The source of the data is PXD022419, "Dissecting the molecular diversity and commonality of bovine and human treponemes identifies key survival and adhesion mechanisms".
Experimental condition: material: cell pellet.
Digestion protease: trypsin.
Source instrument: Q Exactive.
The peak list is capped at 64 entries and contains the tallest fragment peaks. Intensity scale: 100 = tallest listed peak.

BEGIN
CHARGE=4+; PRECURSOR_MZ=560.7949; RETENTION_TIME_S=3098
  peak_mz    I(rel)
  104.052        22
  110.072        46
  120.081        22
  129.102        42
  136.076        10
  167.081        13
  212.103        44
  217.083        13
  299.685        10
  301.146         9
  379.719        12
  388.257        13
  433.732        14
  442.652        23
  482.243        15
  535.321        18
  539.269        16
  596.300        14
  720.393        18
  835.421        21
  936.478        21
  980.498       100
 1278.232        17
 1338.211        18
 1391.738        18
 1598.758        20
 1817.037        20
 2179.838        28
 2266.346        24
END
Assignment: KAIDHGIMNPNITDGQFAGLK (0.90)
Modified residues: none
Error: +3.8 ppm
Explained intensity: 66%
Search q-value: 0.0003
Measured neutral mass: 2239.150 Da
Stretches of unproven order: K1-M8, G15-Q16, A18-K21
Peak annotations: 104.052: imm(M), 110.072: imm(H), 120.081: imm(F), 129.102: y1-H2O, 212.103: NP internal, 217.083: TD internal, 388.257: y4, 433.732: b8(2+), 482.243: b9-NH3(2+), 535.321: y5, 539.269: b10(2+), 596.300: b11(2+), 720.393: y7, 835.421: y8, 936.478: y9, 980.498: b9